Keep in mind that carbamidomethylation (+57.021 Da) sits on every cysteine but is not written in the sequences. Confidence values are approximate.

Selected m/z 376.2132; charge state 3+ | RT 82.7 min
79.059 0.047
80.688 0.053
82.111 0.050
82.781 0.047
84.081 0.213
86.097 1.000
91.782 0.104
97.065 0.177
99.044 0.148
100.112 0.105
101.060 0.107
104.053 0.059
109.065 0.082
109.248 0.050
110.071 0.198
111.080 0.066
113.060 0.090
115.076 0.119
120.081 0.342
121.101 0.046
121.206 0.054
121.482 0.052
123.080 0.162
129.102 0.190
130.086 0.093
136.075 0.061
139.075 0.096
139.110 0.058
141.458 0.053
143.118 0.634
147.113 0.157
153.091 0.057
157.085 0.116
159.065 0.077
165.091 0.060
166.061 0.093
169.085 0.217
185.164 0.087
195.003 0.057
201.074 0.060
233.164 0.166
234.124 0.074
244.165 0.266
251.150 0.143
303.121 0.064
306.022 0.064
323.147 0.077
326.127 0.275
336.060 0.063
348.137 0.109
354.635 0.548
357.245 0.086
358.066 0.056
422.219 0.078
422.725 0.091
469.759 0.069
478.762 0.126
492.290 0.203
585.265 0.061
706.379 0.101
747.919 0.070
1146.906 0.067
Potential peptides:
1) GLLHSFDLPK, confident, 99%
Modifications: none
Calculated monoisotopic mass: 1125.6182 Da
Explained intensity: 42%
Bonds covered: 6 of 9
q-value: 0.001
Taxon: Mus musculus
Observed mass: 1125.618 Da
Residues the ladder does not order: G1-L2, S5-D7
What each peak is: imm K-NH3 (84.081); imm L/I (86.097); imm H (110.071); imm F (120.081); y1-H2O (129.102); y1-NH3 (130.086); a2 (143.118); y1 (147.113); y2 (244.165); y3 (357.245); y7++ (422.219); y8-H2O++ (469.759); y8++ (478.762); y6 (706.379)

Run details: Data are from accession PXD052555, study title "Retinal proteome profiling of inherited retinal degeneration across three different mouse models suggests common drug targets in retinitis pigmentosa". Species of origin: Mus musculus. Enzyme: trypsin. Spectra were acquired by HCD fragmentation; the instrument was Q Exactive.